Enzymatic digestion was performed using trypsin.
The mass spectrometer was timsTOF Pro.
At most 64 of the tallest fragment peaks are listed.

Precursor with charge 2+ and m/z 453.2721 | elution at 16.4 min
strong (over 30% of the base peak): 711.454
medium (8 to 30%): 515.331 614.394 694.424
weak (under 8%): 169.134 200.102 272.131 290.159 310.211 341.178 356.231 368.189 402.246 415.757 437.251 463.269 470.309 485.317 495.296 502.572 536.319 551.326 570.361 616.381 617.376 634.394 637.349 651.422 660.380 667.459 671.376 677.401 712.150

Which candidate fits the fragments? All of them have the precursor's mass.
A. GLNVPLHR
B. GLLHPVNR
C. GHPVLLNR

C fits best. For the b and y ions, the match counts are 0 for A, 1 for B and 6 for C.

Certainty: 99%
Peaks accounted for:
711.454 y6
515.331 y4
694.424 y6-NH3
614.394 y5
272.131 y2-NH3
356.231 y6^2+
402.246 y3
310.211 PVL internal
617.376 b6